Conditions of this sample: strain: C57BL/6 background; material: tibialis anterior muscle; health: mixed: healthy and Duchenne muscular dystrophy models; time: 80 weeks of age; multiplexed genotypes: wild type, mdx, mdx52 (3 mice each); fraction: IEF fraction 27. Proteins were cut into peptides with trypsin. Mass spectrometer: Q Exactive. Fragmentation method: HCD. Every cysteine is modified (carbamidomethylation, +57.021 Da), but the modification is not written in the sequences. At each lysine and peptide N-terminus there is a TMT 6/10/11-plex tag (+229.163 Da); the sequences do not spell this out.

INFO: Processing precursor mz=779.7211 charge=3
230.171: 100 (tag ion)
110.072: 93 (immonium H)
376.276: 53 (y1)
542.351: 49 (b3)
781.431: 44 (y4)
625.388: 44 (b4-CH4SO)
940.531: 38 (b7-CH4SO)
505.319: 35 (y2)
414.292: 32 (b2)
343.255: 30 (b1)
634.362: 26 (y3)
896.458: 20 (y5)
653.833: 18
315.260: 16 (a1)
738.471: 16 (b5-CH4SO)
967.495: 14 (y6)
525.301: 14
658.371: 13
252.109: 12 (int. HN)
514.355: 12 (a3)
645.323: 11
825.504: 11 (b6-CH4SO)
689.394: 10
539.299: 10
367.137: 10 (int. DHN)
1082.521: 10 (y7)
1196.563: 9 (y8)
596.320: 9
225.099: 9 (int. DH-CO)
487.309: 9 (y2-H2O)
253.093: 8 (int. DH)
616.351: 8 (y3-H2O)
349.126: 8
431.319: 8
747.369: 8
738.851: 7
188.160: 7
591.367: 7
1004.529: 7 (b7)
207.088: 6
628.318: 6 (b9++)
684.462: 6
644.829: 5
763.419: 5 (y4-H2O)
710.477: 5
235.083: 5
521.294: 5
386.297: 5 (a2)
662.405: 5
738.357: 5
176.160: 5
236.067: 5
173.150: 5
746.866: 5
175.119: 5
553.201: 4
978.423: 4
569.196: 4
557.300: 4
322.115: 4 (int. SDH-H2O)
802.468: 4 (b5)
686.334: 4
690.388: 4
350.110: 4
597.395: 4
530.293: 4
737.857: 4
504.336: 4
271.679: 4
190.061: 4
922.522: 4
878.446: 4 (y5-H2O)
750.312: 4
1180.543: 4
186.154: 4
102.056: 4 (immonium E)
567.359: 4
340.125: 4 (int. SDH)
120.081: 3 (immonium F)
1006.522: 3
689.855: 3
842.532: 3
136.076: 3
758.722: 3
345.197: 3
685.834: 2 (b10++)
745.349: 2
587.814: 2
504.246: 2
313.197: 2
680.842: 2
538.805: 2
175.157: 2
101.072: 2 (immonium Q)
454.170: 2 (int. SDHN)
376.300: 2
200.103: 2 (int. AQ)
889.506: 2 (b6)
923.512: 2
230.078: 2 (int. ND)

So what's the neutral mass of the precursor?
From (m/z − 1.00728) × 3 we get 2336.141 Da.

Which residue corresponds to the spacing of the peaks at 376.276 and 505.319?
The gap comes to 129.043. The residue that fits is glutamate (E), residue mass 129.043.

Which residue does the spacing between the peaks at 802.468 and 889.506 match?
The spacing comes out at 87.038. That corresponds to serine (S), residue mass 87.032.

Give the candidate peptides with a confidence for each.
LAQM(ox)ISDHNDADFEEK - almost certain, 99%

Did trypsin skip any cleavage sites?
It has none.